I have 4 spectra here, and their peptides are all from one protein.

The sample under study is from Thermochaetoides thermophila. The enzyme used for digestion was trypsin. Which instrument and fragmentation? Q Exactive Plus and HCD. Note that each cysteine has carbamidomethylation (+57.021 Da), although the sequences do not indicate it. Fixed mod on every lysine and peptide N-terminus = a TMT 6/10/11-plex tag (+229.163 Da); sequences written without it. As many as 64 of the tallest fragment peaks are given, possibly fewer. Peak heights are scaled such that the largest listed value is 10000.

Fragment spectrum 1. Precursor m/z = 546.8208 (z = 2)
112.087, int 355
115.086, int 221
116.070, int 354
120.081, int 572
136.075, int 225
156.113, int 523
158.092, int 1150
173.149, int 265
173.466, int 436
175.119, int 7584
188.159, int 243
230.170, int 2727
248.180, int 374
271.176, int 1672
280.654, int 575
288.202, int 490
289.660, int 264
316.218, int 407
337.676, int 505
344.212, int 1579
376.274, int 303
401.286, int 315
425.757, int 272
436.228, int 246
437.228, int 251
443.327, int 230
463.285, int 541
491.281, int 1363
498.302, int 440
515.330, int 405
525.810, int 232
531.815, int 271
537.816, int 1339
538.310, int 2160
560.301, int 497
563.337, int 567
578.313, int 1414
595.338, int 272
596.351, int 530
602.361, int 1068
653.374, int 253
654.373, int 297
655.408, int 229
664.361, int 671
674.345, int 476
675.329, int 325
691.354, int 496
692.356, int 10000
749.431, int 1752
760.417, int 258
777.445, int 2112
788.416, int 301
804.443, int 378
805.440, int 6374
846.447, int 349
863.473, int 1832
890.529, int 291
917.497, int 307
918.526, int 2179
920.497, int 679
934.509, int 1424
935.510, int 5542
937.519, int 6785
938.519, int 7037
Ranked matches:
1. NFSNILR [secure]
Interpreted peaks: 112.087 imm. R-NH3, 120.081 imm. F, 158.092 y1-NH3, 175.119 y1, 230.170 cleaved tag, 271.176 y2-NH3, 288.202 y2, 316.218 a1, 344.212 b1, 401.286 y3, 463.285 a2, 491.281 b2, 498.302 y4-NH3, 515.330 y4, 537.816 precursor-H2O++, 538.310 precursor-NH3++, 560.301 b3-H2O, 578.313 b3, 602.361 y5, 664.361 a4, 674.345 b4-H2O, 675.329 b4-NH3, 692.356 b4, 749.431 y6, 777.445 a5, 788.416 b5-NH3, 805.440 b5, 890.529 a6, 918.526 b6

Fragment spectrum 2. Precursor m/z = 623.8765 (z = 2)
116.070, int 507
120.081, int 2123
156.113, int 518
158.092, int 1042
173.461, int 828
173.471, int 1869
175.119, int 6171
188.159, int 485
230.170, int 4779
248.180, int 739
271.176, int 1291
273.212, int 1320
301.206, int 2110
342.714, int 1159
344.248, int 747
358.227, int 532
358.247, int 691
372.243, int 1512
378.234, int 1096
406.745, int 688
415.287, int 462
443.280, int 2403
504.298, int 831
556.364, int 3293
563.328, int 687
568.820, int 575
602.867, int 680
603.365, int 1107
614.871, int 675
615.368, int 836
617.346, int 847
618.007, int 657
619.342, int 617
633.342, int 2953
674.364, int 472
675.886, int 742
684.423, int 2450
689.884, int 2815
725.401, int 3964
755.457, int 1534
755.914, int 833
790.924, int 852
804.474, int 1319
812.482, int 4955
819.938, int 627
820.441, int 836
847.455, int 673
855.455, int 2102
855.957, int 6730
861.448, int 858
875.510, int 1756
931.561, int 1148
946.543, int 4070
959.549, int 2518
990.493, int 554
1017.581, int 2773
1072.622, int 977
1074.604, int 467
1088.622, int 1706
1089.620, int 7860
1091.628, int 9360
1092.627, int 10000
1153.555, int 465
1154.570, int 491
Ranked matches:
1. AAAIQAGFLR [secure]
Interpreted peaks: 120.081 imm. F, 158.092 y1-NH3, 175.119 y1, 230.170 cleaved tag, 271.176 y2-NH3, 273.212 a1, 301.206 b1, 344.248 a2, 372.243 b2, 415.287 a3, 443.280 b3, 556.364 b4, 563.328 y5, 614.871 precursor-H2O++, 615.368 precursor-NH3++, 674.364 y6-NH3, 684.423 b5, 755.457 b6, 804.474 y7, 812.482 b7, 875.510 y8, 946.543 y9, 959.549 b8

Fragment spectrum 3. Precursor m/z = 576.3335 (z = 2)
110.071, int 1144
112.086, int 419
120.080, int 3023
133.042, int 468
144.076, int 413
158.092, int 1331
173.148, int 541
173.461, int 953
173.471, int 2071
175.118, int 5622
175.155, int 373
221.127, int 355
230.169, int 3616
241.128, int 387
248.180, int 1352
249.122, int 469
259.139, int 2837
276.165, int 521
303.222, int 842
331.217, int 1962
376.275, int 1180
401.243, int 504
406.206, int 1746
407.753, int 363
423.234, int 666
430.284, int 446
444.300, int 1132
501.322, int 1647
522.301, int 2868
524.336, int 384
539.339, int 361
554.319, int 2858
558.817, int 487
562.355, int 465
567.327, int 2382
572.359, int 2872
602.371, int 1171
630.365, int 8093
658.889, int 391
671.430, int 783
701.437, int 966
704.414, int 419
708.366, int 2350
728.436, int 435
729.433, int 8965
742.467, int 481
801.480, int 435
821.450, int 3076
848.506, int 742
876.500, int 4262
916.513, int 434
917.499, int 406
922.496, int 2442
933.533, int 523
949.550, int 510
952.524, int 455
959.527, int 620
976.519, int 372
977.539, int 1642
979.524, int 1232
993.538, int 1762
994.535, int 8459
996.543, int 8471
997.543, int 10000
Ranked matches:
1. TLGEVFTR [secure]
Interpreted peaks: 112.086 imm. R-NH3, 120.080 imm. F, 158.092 y1-NH3, 175.118 y1, 221.127 int. FT-CO, 230.169 cleaved tag, 249.122 int. FT, 259.139 y2-NH3, 276.165 y2, 303.222 a1, 331.217 b1, 406.206 y3-NH3, 423.234 y3, 444.300 b2, 501.322 b3, 522.301 y4, 567.327 precursor-H2O++, 602.371 a4, 630.365 b4, 701.437 a5, 708.366 y6, 729.433 b5, 821.450 y7, 848.506 a6, 876.500 b6, 949.550 a7, 977.539 b7

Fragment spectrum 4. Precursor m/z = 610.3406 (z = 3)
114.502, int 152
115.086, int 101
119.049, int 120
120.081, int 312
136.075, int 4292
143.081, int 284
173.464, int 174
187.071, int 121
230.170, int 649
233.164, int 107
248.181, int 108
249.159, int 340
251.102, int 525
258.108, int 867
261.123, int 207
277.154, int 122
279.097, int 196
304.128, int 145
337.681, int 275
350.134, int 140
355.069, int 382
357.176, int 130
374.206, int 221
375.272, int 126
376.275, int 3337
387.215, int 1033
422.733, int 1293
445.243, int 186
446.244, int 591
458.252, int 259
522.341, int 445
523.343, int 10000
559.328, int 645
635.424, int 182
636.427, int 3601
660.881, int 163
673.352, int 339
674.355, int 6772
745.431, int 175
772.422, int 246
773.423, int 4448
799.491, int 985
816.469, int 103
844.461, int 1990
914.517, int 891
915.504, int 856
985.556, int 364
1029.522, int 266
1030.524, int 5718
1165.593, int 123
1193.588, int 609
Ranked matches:
1. SEIDVAADYLFK [secure]
Interpreted peaks: 115.086 int. AA-CO, 120.081 imm. F, 136.075 imm. Y, 143.081 int. AA, 187.071 int. AD, 230.170 cleaved tag, 249.159 int. YL-CO, 251.102 int. DY-CO, 258.108 int. AAD, 277.154 int. YL, 279.097 int. DY, 350.134 int. ADY, 357.176 int. DVAA, 376.275 y1, 446.244 b2, 523.343 y2, 559.328 b3, 636.427 y3, 674.355 b4, 745.431 a5, 773.423 b5, 799.491 y4, 816.469 a6, 844.461 b6, 914.517 y5, 915.504 b7, 985.556 y6, 1030.524 b8, 1165.593 a9, 1193.588 b9

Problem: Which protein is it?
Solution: Uncharacterized protein (CTHT_0014990, G0S1V7, Chaetomium thermophilum).

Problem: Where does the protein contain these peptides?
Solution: SEIDVAADYLFK (315-326), TLGEVFTR (338-345), AAAIQAGFLR (370-379), NFSNILR (457-463).

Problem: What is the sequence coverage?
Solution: 37 of its 773 residues (5%).